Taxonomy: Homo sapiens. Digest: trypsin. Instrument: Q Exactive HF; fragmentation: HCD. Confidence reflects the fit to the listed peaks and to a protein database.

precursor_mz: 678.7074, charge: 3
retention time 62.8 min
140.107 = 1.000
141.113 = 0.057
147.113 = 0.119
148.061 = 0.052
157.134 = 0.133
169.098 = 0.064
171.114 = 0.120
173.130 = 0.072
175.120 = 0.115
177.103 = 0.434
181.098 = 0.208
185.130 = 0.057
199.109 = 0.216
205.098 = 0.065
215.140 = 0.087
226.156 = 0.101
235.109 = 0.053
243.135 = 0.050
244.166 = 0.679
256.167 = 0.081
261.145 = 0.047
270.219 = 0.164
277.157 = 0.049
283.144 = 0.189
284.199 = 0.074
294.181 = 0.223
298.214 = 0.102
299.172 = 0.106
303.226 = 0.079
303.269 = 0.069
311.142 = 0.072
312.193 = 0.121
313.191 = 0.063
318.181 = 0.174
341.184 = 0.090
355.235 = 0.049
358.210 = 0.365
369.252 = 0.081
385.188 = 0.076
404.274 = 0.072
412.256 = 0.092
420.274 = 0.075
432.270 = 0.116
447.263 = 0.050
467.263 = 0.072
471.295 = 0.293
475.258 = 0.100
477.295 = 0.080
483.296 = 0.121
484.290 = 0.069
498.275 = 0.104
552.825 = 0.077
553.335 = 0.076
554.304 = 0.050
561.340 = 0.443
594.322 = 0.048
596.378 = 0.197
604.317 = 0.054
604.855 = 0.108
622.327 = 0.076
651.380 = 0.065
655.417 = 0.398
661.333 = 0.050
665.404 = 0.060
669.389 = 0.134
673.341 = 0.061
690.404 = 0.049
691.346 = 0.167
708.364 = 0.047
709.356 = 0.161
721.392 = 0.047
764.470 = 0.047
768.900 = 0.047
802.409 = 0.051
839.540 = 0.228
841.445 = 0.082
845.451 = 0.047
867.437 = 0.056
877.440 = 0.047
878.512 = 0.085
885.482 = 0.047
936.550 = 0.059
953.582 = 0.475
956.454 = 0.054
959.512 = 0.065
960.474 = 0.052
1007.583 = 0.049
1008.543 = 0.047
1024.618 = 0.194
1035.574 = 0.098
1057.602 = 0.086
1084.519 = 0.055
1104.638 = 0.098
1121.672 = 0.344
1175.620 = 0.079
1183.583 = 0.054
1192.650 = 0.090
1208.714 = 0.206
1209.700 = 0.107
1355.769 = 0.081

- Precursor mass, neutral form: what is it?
  Neutral mass = 3 × (m/z − 1.00728) = 2033.100 Da.

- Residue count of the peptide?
  17 residues long.

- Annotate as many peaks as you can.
  y1 +K	147.113
y2 +P	244.166
y3 +N	358.210
y4 +L	471.295
y5 +K(prop)	655.417
y6 +K(prop)	839.540
y6^2	420.274
y7 +N	953.582
y7^2	477.295
y8 +A	1024.618
y9 +P	1121.672
y9^2	561.340
y10 +S	1208.714
y10^2	604.855
y11 +F	1355.769
b2 +GF	205.098
y2-H2O	226.156
y3-NH3	341.184
y7-NH3	936.550
y9-NH3	1104.638
y9-NH3^2	552.825
y11-H2O^2	669.389
b4-H2O	385.188
b5-H2O	498.275
b6-H2O	661.333
a2	177.103
int(PA)	169.098
int(PT-CO)	171.114
int(PT-H2O)	181.098
int(PT)	199.109
int(TI)	215.140
int(FS)	235.109
int(K(prop)L-CO)	270.219
int(IY)	277.157
int(PAN)	283.144
int(PTI-H2O)	294.181
int(K(prop)L)	298.214
int(NK(prop))	299.172
int(YF)	311.142
int(PTI)	312.193
int(K(prop)K(prop))	369.252
int(K(prop)LN)	412.256
int(PANK(prop))	467.263
int(PTIY)	475.258
int(NK(prop)K(prop))	483.296
int(NK(prop)K(prop)L)	596.378
int(PTIYF)	622.327
int(PTIYFS)	709.356
int(PANK(prop)K(prop)L)	764.470

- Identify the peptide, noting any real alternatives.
  #1 GFPTIYFSPANK(prop)K(prop)LNPK, 90%

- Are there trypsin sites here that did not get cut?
  Missed sites: 0.